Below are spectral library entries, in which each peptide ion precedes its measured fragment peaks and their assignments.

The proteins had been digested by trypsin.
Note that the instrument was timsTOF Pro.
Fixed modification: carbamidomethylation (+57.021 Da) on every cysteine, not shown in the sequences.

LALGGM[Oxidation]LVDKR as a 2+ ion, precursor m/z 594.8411
228.131 ; intensité 44 internal LGG
303.215 ; intensité 563 y2
349.707 ; intensité 33
351.233 ; intensité 33
366.214 ; intensité 32
369.711 ; intensité 34
389.214 ; intensité 41 y6++
410.239 ; intensité 50
418.237 ; intensité 62 y3
424.244 ; intensité 27
429.230 ; intensité 32
446.200 ; intensité 64
446.236 ; intensité 155 y8++
460.257 ; intensité 33
502.777 ; intensité 57 y9++
517.307 ; intensité 136 y4
525.270 ; intensité 37
527.331 ; intensité 31
538.294 ; intensité 69 y10++
543.288 ; intensité 29
563.334 ; intensité 29
589.263 ; intensité 28
630.387 ; intensité 224 y5
631.408 ; intensité 27
656.375 ; intensité 30
702.341 ; intensité 58
713.428 ; intensité 125 y6-CH4SO
744.449 ; intensité 30
757.399 ; intensité 41
770.451 ; intensité 261 y7-CH4SO
777.434 ; intensité 131 y6
827.470 ; intensité 999 y8-CH4SO
834.443 ; intensité 90 y7
837.448 ; intensité 29
891.468 ; intensité 326 y8
892.521 ; intensité 38
940.555 ; intensité 431 y9-CH4SO
1004.553 ; intensité 60 y9
1005.562 ; intensité 67 y9 M+1
1011.600 ; intensité 62
P(correct): 0.99

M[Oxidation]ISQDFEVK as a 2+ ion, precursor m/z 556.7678
233.130 ; intensité 293 a2
235.103 ; intensité 97
264.105 ; intensité 99
277.116 ; intensité 165
289.133 ; intensité 86
331.124 ; intensité 296 internal SQD
357.212 ; intensité 133 y3-H2O
375.221 ; intensité 115 y3
392.144 ; intensité 240 internal DFE
431.194 ; intensité 84
450.198 ; intensité 100
454.190 ; intensité 448
478.191 ; intensité 224 internal SQDF
503.190 ; intensité 89
522.288 ; intensité 519 y4
561.220 ; intensité 96
572.195 ; intensité 132
574.222 ; intensité 153 b5-NH3
574.243 ; intensité 90
584.234 ; intensité 105
589.224 ; intensité 147
591.212 ; intensité 94
591.242 ; intensité 121 b5
601.258 ; intensité 185
607.229 ; intensité 419
637.319 ; intensité 477 y5
647.305 ; intensité 121
658.294 ; intensité 81
688.293 ; intensité 138
702.306 ; intensité 158
730.300 ; intensité 248
748.346 ; intensité 220 y6-NH3
765.374 ; intensité 211 y6
803.354 ; intensité 230 b7-CH4SO
825.456 ; intensité 157
852.406 ; intensité 999 y7
862.405 ; intensité 158
957.468 ; intensité 95
965.491 ; intensité 92 y8
975.474 ; intensité 507
P(correct): 0.99

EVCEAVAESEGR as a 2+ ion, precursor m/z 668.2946
125.577 ; intensité 45
234.141 ; intensité 30
290.077 ; intensité 40 internal CE
290.092 ; intensité 30
343.113 ; intensité 39
356.094 ; intensité 37
361.117 ; intensité 117 internal CEA
371.136 ; intensité 42 b3-H2O
389.144 ; intensité 58 b3
420.049 ; intensité 35
448.211 ; intensité 46 y4
460.186 ; intensité 34 internal VCEA
461.178 ; intensité 49
469.174 ; intensité 33
473.589 ; intensité 33
500.174 ; intensité 97 b4-H2O
518.187 ; intensité 55 b4
524.781 ; intensité 33
571.213 ; intensité 127 b5-H2O
577.256 ; intensité 239 y5
594.224 ; intensité 32
595.258 ; intensité 35 y11-NH3++
606.267 ; intensité 49
631.286 ; intensité 39
647.774 ; intensité 33
648.291 ; intensité 999 y6
659.808 ; intensité 31
687.348 ; intensité 45
727.596 ; intensité 34
730.343 ; intensité 40 y7-NH3
747.358 ; intensité 410 y7
818.399 ; intensité 457 y8
891.385 ; intensité 54
947.438 ; intensité 228 y9
962.426 ; intensité 90
998.443 ; intensité 41
1089.460 ; intensité 124 y10-H2O
1107.471 ; intensité 189 y10
1319.527 ; intensité 66
1336.545 ; intensité 102
P(correct): 0.99

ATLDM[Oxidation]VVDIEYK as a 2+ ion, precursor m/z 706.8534
242.074 ; intensité 225
263.066 ; intensité 300
310.173 ; intensité 501 y2
358.145 ; intensité 132
362.138 ; intensité 167 internal DM[Oxidation]V
376.150 ; intensité 144
378.165 ; intensité 141
403.221 ; intensité 161
419.200 ; intensité 141
432.437 ; intensité 158
475.186 ; intensité 138
475.255 ; intensité 210
512.268 ; intensité 268
519.291 ; intensité 147
523.228 ; intensité 141
552.300 ; intensité 155 y4
553.298 ; intensité 196
565.248 ; intensité 153
578.229 ; intensité 181
578.867 ; intensité 141
611.801 ; intensité 210 y10-H2O++
621.307 ; intensité 167
621.824 ; intensité 173
646.815 ; intensité 176
663.326 ; intensité 170
666.371 ; intensité 202
667.330 ; intensité 659 y5
675.352 ; intensité 216
677.327 ; intensité 317
681.291 ; intensité 164
697.844 ; intensité 199 p-H2O++
704.330 ; intensité 144
766.399 ; intensité 999 y6
865.471 ; intensité 699 y7
875.462 ; intensité 150
903.454 ; intensité 138
948.504 ; intensité 360 y8-CH4SO
1012.508 ; intensité 150 y8
1063.524 ; intensité 147 y9-CH4SO
1127.530 ; intensité 196 y9
P(correct): 0.99

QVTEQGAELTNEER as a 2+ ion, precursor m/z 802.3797
329.179 ; intensité 50 b3
359.148 ; intensité 42
423.182 ; intensité 50
424.187 ; intensité 70
441.196 ; intensité 39 b4-NH3
458.226 ; intensité 43 b4
475.254 ; intensité 40
487.212 ; intensité 49
533.301 ; intensité 38
547.244 ; intensité 92 y4
568.272 ; intensité 58 b5-H2O
573.769 ; intensité 71 y10++
586.279 ; intensité 59 b5
597.272 ; intensité 36
638.291 ; intensité 57 y11++
648.294 ; intensité 210 y5
656.291 ; intensité 41
667.215 ; intensité 37
694.876 ; intensité 41
714.340 ; intensité 109 b7
722.838 ; intensité 36
761.373 ; intensité 200 y6
776.347 ; intensité 58
785.376 ; intensité 73
797.392 ; intensité 46
804.299 ; intensité 64
804.849 ; intensité 44
890.418 ; intensité 195 y7
962.454 ; intensité 64
1018.472 ; intensité 250 y9
1129.511 ; intensité 49 y10-NH3
1146.540 ; intensité 142 y10
1275.573 ; intensité 103 y11
1323.576 ; intensité 87
1376.616 ; intensité 312 y12
1585.742 ; intensité 999
1603.750 ; intensité 703 p
1606.621 ; intensité 100
2035.788 ; intensité 99
2035.814 ; intensité 148
P(correct): 0.99